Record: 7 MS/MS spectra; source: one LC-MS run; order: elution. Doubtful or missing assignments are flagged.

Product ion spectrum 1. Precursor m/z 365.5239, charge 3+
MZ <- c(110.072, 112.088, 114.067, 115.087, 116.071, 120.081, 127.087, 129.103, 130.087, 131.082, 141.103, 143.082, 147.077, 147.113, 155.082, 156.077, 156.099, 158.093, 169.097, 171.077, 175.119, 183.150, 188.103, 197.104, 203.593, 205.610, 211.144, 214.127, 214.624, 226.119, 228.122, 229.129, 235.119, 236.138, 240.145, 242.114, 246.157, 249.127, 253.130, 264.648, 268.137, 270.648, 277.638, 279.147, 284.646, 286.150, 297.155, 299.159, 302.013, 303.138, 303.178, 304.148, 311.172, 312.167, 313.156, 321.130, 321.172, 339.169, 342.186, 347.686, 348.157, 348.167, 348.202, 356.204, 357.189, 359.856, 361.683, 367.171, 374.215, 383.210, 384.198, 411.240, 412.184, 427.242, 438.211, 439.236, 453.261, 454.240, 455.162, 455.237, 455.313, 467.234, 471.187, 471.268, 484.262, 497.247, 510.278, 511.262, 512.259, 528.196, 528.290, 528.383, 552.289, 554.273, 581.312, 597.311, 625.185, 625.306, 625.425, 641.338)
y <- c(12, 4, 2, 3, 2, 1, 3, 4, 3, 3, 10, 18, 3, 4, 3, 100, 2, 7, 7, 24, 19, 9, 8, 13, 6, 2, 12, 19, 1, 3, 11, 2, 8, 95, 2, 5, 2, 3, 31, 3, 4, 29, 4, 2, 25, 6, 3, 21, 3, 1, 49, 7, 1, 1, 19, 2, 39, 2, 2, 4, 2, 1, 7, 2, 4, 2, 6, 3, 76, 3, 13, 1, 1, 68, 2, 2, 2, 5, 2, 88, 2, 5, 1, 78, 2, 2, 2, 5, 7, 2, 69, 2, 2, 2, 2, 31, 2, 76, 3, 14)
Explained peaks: -
What it could be: no confident match

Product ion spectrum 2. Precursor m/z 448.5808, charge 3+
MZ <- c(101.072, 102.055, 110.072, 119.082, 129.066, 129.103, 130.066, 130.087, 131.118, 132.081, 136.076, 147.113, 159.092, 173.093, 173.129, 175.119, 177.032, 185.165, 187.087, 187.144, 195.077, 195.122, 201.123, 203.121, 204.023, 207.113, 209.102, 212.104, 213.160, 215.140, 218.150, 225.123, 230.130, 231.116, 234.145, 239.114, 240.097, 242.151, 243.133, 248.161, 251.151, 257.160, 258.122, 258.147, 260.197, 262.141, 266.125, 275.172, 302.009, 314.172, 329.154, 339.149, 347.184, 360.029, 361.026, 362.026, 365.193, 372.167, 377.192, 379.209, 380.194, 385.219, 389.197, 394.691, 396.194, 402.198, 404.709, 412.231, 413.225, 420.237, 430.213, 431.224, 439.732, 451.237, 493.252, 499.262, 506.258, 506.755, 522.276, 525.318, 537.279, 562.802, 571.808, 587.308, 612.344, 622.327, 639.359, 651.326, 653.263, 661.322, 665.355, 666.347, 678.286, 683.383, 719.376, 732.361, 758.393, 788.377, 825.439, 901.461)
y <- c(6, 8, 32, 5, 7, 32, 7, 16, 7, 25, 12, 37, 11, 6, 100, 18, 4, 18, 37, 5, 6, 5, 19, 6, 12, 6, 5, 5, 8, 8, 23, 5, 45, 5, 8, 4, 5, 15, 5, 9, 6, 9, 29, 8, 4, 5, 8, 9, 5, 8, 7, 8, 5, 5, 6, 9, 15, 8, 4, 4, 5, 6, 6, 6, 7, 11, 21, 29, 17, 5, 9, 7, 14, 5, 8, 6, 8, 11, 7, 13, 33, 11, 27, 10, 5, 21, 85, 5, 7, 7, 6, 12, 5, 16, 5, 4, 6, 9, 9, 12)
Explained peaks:
147.113 → y(1)
248.161 → y(2)
385.219 → y(3)
522.276 → y(4)
651.326 → y(5)
788.377 → y(6)
394.691 → y(6)++
901.461 → y(7)
451.237 → y(7)++
571.808 → y(9)++
201.123 → b(2)
129.103 → y(1)-H2O
130.087 → y(1)-NH3
506.258 → y(8)-H2O++
506.755 → y(8)-NH3++
562.802 → y(9)-H2O++
173.129 → a(2)
379.209 → internal QLH
380.194 → internal LHE
101.072 → imm. Q
102.055 → imm. E
110.072 → imm. H
What it could be:
- SLLQLHEHHTK as its M+1 isotope 0.99
Formula: C59H95N19O17
Monoisotopic mass: 1341.7153 Da
Intensity explained: 30%
Taxon: Homo sapiens

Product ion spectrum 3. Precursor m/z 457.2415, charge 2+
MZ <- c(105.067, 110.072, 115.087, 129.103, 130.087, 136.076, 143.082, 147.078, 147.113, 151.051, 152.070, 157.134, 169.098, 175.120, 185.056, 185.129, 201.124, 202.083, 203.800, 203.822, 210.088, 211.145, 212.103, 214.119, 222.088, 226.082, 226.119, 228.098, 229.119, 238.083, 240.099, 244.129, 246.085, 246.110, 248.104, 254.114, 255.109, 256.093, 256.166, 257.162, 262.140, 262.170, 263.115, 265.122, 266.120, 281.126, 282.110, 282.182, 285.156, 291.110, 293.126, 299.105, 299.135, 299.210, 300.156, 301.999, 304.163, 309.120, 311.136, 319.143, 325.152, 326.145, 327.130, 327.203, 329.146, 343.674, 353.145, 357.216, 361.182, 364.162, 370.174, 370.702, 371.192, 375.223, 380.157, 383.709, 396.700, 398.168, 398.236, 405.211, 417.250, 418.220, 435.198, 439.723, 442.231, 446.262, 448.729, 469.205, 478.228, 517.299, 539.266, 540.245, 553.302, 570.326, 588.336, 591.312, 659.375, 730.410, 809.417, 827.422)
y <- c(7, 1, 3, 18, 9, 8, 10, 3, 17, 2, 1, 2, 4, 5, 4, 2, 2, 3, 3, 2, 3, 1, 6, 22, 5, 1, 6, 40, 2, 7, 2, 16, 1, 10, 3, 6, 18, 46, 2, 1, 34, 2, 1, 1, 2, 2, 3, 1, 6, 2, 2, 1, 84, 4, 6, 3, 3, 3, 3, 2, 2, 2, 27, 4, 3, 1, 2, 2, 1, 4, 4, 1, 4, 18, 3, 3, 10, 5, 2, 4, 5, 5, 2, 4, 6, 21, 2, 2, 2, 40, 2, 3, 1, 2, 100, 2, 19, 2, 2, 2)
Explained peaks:
147.113 → y(1)
262.140 → y(2)
375.223 → y(3)
446.262 → y(4)
517.299 → y(5)
588.336 → y(6)
659.375 → y(7)
730.410 → y(8)
255.109 → b(3)
326.145 → b(4)
129.103 → y(1)-H2O
130.087 → y(1)-NH3
244.129 → y(2)-H2O
357.216 → y(3)-H2O
570.326 → y(6)-H2O
827.422 → y(9)-NH3
238.083 → b(3)-NH3
309.120 → b(4)-NH3
380.157 → b(5)-NH3
448.729 → prec-NH3++
214.119 → internal AAA
256.166 → internal AAL
285.156 → internal AAAA
300.156 → internal ALD
327.203 → internal AAAL
371.192 → internal AALD
What it could be:
- S(-h2o)NAAAAALDK 0.80

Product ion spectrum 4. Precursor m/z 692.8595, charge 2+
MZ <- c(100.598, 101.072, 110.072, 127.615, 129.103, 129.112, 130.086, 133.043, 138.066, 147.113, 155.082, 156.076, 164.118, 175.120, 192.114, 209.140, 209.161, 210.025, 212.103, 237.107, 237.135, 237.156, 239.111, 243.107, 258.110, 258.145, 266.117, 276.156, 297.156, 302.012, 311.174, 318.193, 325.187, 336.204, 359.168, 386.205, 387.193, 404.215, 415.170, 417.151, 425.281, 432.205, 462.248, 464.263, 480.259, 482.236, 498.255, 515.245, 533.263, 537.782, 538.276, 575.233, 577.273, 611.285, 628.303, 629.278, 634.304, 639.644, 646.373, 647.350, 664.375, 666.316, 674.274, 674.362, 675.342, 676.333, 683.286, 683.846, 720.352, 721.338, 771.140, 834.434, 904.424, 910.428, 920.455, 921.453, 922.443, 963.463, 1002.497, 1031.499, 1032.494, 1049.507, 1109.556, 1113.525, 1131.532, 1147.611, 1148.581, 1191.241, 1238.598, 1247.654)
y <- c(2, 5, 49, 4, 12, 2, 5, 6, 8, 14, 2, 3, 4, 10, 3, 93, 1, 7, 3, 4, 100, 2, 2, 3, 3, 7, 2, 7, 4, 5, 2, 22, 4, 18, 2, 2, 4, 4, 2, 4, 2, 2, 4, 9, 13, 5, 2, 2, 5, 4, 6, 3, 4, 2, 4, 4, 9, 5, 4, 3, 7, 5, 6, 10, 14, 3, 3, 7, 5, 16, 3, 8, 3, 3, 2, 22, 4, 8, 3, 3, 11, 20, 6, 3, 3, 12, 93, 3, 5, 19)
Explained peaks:
147.113 → y(1)
276.156 → y(2)
404.215 → y(3)
533.263 → y(4)
634.304 → y(5)
721.338 → y(6)
921.453 → y(8)
1049.507 → y(9)
1148.581 → y(10)
1247.654 → y(11)
237.135 → b(2)
336.204 → b(3)
464.263 → b(4)
664.375 → b(6)
1109.556 → b(10)
1238.598 → b(11)
129.103 → y(1)-H2O
130.086 → y(1)-NH3
258.145 → y(2)-H2O
386.205 → y(3)-H2O
387.193 → y(3)-NH3
515.245 → y(4)-H2O
904.424 → y(8)-NH3
1031.499 → y(9)-H2O
1032.494 → y(9)-NH3
318.193 → b(3)-H2O
646.373 → b(6)-H2O
647.350 → b(6)-NH3
611.285 → b(11)-NH3++
209.140 → a(2)
683.846 → prec-H2O++
258.110 → internal Q(deam)Q
101.072 → imm. Q
110.072 → imm. H
What it could be:
- HVVQSISTQ(deam)QEK 0.98
Formula: C58H97N17O22
Monoisotopic mass: 1383.6994 Da
Intensity explained: 71%
Taxon: Homo sapiens

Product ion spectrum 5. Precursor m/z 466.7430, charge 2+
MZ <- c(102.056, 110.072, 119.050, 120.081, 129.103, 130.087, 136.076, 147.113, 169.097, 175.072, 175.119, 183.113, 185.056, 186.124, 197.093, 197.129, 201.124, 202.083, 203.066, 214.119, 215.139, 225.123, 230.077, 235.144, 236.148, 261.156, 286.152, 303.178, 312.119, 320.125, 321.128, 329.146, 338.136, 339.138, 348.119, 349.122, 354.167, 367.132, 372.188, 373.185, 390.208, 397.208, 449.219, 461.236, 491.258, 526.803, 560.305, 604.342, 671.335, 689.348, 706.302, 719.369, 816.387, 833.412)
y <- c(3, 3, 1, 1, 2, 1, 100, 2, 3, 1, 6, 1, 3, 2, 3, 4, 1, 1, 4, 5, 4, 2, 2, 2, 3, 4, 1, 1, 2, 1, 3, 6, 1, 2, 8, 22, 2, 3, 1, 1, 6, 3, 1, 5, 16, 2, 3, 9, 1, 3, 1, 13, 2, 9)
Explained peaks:
175.119 → y(1)
303.178 → y(2)
390.208 → y(3)
491.258 → y(4)
604.342 → y(5)
719.369 → y(6)
833.412 → y(7)
214.119 → b(2)
329.146 → b(3)
286.152 → y(2)-NH3
373.185 → y(3)-NH3
816.387 → y(7)-NH3
197.093 → b(2)-NH3
312.119 → b(3)-NH3
186.124 → a(2)
What it could be:
- VNDLTSQR 0.99
Formula: C37H65N13O15
Monoisotopic mass: 931.4723 Da
Intensity explained: 28%
Taxon: Homo sapiens

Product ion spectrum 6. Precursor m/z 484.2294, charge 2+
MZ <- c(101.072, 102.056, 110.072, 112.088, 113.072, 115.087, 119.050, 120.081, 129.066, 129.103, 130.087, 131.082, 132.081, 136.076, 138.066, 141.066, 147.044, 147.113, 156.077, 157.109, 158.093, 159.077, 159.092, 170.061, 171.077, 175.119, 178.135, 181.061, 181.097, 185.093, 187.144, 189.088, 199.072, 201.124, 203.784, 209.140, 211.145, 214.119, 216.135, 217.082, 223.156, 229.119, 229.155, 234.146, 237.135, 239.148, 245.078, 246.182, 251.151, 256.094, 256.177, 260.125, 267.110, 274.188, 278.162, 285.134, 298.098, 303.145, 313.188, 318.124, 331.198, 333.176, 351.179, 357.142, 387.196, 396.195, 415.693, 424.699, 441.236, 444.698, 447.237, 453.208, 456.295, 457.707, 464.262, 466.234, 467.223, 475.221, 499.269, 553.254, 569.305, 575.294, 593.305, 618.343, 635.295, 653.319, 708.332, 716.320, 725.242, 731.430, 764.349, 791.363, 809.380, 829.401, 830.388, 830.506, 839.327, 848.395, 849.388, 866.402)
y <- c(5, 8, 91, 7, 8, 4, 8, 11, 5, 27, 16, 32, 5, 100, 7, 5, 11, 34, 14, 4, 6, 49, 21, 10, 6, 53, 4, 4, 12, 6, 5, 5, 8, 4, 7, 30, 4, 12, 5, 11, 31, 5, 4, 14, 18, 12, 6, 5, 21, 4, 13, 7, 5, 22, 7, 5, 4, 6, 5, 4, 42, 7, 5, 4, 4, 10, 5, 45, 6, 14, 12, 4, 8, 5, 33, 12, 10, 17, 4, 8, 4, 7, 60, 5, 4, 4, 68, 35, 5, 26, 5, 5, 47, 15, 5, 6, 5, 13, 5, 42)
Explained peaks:
175.119 → y(1)
274.188 → y(2)
464.262 → y(3)
593.305 → y(4)
708.332 → y(5)
809.380 → y(6)
866.402 → y(7)
159.077 → b(2)
260.125 → b(3)
157.109 → y(1)-H2O
158.093 → y(1)-NH3
256.177 → y(2)-H2O
447.237 → y(3)-NH3
575.294 → y(4)-H2O
791.363 → y(6)-H2O
848.395 → y(7)-H2O
424.699 → y(7)-H2O++
141.066 → b(2)-H2O
357.142 → b(4)-H2O
131.082 → a(2)
475.221 → prec-H2O++
102.056 → imm. E
112.088 → imm. R-NH3
159.092 → imm. W
What it could be:
- TGTDEW(kyn)VR 0.90
Formula: C40H62N12O16
Monoisotopic mass: 966.4407 Da
Intensity explained: 39%
Taxon: Homo sapiens

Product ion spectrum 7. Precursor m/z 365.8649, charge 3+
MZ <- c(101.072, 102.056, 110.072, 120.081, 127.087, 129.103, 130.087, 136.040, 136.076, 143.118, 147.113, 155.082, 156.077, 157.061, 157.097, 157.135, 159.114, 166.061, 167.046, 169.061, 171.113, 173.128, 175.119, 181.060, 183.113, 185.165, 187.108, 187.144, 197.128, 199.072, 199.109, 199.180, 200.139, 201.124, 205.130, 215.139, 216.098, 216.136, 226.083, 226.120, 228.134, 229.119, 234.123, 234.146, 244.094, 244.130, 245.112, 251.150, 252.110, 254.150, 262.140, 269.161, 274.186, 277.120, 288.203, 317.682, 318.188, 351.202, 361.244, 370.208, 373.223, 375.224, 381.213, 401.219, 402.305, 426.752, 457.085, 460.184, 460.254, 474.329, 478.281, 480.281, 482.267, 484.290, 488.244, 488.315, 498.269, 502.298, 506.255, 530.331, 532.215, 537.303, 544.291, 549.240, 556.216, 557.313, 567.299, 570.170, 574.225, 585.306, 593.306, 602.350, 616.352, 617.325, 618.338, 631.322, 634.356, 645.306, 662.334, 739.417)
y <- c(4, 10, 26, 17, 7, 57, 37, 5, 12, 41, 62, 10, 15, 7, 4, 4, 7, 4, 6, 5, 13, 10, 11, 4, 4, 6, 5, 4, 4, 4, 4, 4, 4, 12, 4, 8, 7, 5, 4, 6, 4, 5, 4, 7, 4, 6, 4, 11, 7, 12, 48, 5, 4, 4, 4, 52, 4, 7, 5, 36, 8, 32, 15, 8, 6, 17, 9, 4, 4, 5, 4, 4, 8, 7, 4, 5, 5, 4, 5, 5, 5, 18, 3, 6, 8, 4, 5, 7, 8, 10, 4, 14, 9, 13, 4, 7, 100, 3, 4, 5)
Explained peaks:
147.113 → y(1)
262.140 → y(2)
375.224 → y(3)
602.350 → y(5)
739.417 → y(6)
370.208 → y(6)++
426.752 → y(7)++
244.094 → b(2)
129.103 → y(1)-H2O
130.087 → y(1)-NH3
244.130 → y(2)-H2O
245.112 → y(2)-NH3
482.267 → y(8)-H2O++
226.083 → b(2)-H2O
216.098 → a(2)
478.281 → internal LHNL
102.056 → imm. E
110.072 → imm. H
What it could be:
- NELHNLLDK 0.99
Formula: C47H78N14O16
Monoisotopic mass: 1094.5720 Da
Intensity explained: 35%

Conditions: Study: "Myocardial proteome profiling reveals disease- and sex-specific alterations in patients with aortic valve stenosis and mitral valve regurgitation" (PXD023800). Sample organism: Homo sapiens. Sample details: run type: pooled QC; method: Q Exactive HF-X, label-free data-dependent acquisition, unfractionated. Protease used: trypsin. Dissociation method: HCD.